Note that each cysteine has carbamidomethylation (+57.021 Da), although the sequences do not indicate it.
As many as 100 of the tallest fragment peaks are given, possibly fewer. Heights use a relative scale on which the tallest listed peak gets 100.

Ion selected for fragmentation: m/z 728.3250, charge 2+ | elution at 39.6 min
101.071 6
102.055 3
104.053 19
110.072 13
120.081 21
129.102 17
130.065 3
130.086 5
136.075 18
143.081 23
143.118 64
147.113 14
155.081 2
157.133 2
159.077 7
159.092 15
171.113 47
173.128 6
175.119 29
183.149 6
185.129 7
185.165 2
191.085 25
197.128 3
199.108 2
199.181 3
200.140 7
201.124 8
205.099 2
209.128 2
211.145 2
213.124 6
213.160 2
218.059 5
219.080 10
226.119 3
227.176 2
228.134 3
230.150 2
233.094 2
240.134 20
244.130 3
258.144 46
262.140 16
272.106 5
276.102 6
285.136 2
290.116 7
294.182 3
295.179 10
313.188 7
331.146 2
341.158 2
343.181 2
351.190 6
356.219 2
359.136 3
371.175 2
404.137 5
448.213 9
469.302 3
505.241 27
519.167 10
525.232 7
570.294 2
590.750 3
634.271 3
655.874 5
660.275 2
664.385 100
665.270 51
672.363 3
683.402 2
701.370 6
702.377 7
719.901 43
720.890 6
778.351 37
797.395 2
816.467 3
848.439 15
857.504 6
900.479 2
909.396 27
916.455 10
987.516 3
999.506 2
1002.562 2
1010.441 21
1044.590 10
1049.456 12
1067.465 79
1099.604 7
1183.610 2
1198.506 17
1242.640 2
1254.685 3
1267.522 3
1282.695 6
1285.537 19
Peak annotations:
147.113	y1
262.140	y2
505.241	y4
665.270	y5
778.351	y6
909.396	y7
1010.441	y8
1067.465	y9
1198.506	y10
1285.537	y11
171.113	b2
258.144	b3
129.102	y1-H2O
130.086	y1-NH3
244.130	y2-H2O
1049.456	y9-H2O
525.232	y9-H2O++
590.750	y10-H2O++
1267.522	y11-H2O
634.271	y11-H2O++
240.134	b3-H2O
371.175	b4-H2O
143.118	a2
230.150	a3
159.077	internal GT
173.128	internal LS-CO
191.085	internal SM-CO
201.124	internal LS
205.099	internal TM-CO
218.059	internal CG
219.080	internal SM
233.094	internal TM
272.106	internal MGT-H2O
276.102	internal SMG
290.116	internal MGT
331.146	internal ICG
359.136	internal GWD
404.137	internal CGW
519.167	internal CGWD
104.053	M immonium
159.092	W immonium
Candidate: GLSMGTMICGWDK
Confidence: almost certain, 99%
Other possibilities: none
Molecular formula: C61H98N16O19S3
Calculated mass: 1454.6356 Da
Mass error: -0.1 ppm
Matched intensity: 59%
Protein match: Proteasome subunit beta type-5 (PSMB5, P28074)
Protein's organism: Homo sapiens
Observed mass: 1454.635 Da

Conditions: Sample source (organism): Homo sapiens. The fragments were produced by HCD.